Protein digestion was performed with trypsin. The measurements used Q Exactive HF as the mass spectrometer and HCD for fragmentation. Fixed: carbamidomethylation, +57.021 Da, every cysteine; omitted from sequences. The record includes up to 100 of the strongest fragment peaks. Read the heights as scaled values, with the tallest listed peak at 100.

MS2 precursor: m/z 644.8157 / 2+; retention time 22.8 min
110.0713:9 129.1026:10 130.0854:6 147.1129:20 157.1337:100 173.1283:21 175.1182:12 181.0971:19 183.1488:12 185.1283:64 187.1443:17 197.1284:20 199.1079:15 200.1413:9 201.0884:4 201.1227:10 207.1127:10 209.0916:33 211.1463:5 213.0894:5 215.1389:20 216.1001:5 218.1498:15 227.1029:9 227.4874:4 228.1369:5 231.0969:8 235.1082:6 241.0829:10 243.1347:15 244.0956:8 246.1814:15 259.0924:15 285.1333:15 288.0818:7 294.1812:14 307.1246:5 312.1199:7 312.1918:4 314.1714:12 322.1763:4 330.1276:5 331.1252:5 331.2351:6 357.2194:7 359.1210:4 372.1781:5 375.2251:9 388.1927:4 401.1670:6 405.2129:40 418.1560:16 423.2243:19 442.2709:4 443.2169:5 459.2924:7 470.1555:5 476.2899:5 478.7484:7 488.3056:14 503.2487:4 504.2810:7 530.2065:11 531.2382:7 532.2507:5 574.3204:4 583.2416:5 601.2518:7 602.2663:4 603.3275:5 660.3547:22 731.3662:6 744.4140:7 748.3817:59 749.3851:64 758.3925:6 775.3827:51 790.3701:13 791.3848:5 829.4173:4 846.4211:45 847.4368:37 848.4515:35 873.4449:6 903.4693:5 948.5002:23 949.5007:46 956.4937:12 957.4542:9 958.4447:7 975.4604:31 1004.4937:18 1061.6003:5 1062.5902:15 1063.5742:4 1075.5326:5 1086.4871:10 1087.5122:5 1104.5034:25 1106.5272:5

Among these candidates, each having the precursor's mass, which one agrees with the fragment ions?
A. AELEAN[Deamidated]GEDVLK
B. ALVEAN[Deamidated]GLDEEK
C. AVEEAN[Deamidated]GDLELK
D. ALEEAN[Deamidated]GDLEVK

ALEEAN[Deamidated]GDLEVK (D). Count of matched b and y ions: 10 for A, 3 for B, 1 for C and 14 for D.

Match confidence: confident, 99%
Matched peaks: 129.1026 [y1-H2O+] | 130.0854 [y1-NH3+] | 147.1129 [y1+] | 157.1337 [a2+] | 185.1283 [b2+] | 246.1814 [y2+] | 288.0818 [internal N[Deamidated]GD] | 312.1199 [internal EEA-H2O] | 314.1714 [b3+] | 330.1276 [internal EEA] | 359.1210 [internal AN[Deamidated]GD] | 372.1781 [internal LEE] | 375.2251 [y3+] | 388.1927 [y7++] | 401.1670 [internal N[Deamidated]GDL] | 443.2169 [b4+] | 488.3056 [y4+] | 603.3275 [y5+] | 660.3547 [y6+] | 775.3827 [y7+] | 846.4211 [y8+] | 957.4542 [y9-H2O+] | 958.4447 [y9-NH3+] | 975.4604 [y9+] | 1086.4871 [y10-H2O+] | 1104.5034 [y10+]